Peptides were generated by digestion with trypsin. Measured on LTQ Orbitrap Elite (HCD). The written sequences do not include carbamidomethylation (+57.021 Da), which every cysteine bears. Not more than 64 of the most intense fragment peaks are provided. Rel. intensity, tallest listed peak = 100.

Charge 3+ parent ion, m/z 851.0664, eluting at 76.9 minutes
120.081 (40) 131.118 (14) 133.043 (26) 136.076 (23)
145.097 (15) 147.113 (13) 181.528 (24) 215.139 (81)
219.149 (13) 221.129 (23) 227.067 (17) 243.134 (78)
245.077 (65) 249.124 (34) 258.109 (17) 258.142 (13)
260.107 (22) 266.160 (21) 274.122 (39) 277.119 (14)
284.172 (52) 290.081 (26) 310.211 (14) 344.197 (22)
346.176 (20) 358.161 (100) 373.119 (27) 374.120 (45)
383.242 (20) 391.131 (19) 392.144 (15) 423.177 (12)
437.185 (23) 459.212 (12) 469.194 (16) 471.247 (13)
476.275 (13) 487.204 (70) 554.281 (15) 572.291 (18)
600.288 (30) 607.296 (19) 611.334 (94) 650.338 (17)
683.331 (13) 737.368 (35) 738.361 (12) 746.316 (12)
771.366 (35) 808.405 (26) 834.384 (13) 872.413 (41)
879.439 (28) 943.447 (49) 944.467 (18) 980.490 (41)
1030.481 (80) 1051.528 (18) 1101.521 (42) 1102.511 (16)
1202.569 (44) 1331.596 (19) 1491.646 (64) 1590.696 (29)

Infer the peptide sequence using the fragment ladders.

Converting the precursor at m/z 851.0664 (3+) to neutral mass gives 2550.177 Da.

y ladder as read from the C-terminus, with water plus a proton (19.018) as the base:
y1 147.113: +128.095 = K
y2 284.172: +137.059 = H
y3 383.242: +99.070 = V
y5 611.334: +228.092 = tentatively D + L/I, or E + V, or M + P, or N + N, order unknown
y6 771.366: +160.032 = C(+57.02)
y7 872.413: +101.047 = T
y8 943.447: +71.034 = A
y9 1030.481: +87.034 = S
y10 1101.521: +71.040 = A
y11 1202.569: +101.048 = T
y12 1331.596: +129.027 = E
y13 1491.646: +160.050 = C(+57.02)
y14 1590.696: +99.050 = V
End of the y ladder to MH+: 960.49 = residues left unassigned

Start at 1.007 (a proton) and follow the b series from the N-terminus:
b2 243.134: +242.127 = tentatively E + L/I, or K + N, order unknown
b3 358.161: +115.027 = D
b4 487.204: +129.043 = E
b5 600.288: +113.084 = L/I

Across the two ladders, b 600.288 to the complement of y 1590.696: 361.21 = residues left unassigned

That gives <gap 242.127>DEL<gap 361.21>VCETASATC<gap 228.092>VHK; these steps do not settle the rest. I and L are not distinguished.

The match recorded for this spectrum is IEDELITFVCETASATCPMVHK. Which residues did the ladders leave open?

Gap 242.127 -> IE (242.127)
Gap 361.21 -> ITF (361.200)
Gap 228.092 -> PM (228.093)
Whole peptide: calculated 2550.180 Da, measured 2550.177.

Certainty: 99%
Peak assignments:
120.081: imm(F)
133.043: imm(C(cam))
147.113: y1
215.139: a2
221.129: internal TF-CO
227.067: internal ED-H2O
243.134: b2
245.077: internal ED
249.124: internal TF
260.107: internal VC
266.160: y2-H2O
284.172: y2
290.081: internal CE
358.161: b3
373.119: internal CET-H2O
374.120: internal EDE
383.242: y3
391.131: internal CET
459.212: a4
469.194: b4-H2O
471.247: internal DELI
487.204: b4
572.291: a5
600.288: b5
611.334: y5
746.316: y13²⁺
771.366: y6
872.413: y7
943.447: y8
1030.481: y9
1101.521: y10
1202.569: y11
1331.596: y12
1491.646: y13
1590.696: y14
Probable second peptide in the scan: LCYVALDFEQEMATAASSSSLEK, charge 3, m/z 850.73; its peaks: b2 274.122, b3 437.185, y4 476.275, b5 607.296, y6 650.338, y7 737.368, y8 808.405, y9 879.439, y10 980.490, y11 1051.528